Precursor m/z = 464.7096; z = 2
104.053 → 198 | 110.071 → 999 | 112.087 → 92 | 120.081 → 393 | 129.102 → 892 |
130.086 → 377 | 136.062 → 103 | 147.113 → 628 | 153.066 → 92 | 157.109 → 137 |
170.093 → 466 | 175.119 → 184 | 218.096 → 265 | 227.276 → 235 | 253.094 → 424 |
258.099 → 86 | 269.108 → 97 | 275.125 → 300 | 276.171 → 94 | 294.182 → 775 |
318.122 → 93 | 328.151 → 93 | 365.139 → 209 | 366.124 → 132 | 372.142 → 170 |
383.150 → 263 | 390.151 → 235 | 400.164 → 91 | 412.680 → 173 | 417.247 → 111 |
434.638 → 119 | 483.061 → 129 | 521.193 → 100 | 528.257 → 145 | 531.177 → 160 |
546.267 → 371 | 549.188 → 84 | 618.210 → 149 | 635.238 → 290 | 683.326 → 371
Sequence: NMHHDFK
Est. probability: 95%
Next best: none in contention
Mods: none
Calculated monoisotopic mass: 927.4021 Da
Share of listed intensity explained: 76%
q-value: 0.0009
Peptide ends: one end was not made by the enzyme
Order not fixed by the main ion series: N1-M2, H4-D5
Assigned peaks: 110.071 = Imm-H | 129.102 = y1-H2O+ | 294.182 = y2+ | 147.113 = y1+ | 253.094 = int HD | 120.081 = Imm-F | 130.086 = y1-NH3+ | 546.267 = y4+ | 683.326 = y5+ | 275.125 = int HH | 635.238 = b5+ | 218.096 = a2+ | 383.150 = b3+ | 390.151 = int HHD | 365.139 = b3-H2O+ | 104.053 = Imm-M | 618.210 = b5-NH3+ | 528.257 = y4-H2O+ | 366.124 = b3-NH3+ | 521.193 = int MHHD | 269.108 = int MH | 276.171 = y2-H2O+ | 318.122 = b5++ | 400.164 = int HDF

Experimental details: Proteins were cut into peptides with trypsin. The experiment used HCD for fragmentation.